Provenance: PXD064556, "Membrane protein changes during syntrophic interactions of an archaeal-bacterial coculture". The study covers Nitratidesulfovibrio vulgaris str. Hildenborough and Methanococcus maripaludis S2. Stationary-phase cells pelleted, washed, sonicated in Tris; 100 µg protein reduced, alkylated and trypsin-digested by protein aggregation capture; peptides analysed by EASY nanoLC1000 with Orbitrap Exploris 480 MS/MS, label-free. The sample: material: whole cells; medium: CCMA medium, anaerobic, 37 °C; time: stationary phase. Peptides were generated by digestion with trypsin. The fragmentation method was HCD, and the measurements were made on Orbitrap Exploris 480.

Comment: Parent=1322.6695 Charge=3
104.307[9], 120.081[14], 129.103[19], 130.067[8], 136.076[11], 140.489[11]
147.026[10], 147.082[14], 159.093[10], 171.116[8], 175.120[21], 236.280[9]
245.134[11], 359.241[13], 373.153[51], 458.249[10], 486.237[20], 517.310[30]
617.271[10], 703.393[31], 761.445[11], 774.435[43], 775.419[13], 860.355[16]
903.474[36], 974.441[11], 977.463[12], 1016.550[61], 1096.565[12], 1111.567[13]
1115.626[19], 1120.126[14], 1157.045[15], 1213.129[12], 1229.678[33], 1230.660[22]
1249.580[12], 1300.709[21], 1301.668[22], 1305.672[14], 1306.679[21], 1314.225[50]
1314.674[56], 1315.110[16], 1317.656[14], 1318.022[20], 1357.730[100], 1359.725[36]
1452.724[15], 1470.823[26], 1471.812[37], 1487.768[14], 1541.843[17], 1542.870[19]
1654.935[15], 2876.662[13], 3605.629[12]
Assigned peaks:
175.120  y1 +R
359.241  y3 +AI
517.310  y5 +GT
703.393  y6 +W
774.435  y7 +A
903.474  y8 +E
1016.550  y9 +L
1115.626  y10 +V
1229.678  y11 +N
1300.709  y12 +A
1357.730  y13 +G
1470.823  y14 +I
1541.843  y15 +A
1654.935  y16 +L
373.153  b3 +AWD
486.237  b4 +L
617.271  b5 +M
860.355  b8 +GGE
171.116  IG internal
245.134  LM internal
120.081  F immonium
136.076  Y immonium
159.093  W immonium
Proposed peptide: AWDLMGGEGQIGYDIEKSDFVLAIGANVLEAWGTAIR (prob. 99%)
Elemental formula: C179H273N45O55S | Calculated monoisotopic mass: 3964.9669 Da | Precursor mass error: +5.0 ppm | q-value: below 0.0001 | Residues whose order the peaks leave open: A1-D3, G6-E8, G9-V21, G33-T34, A35-I36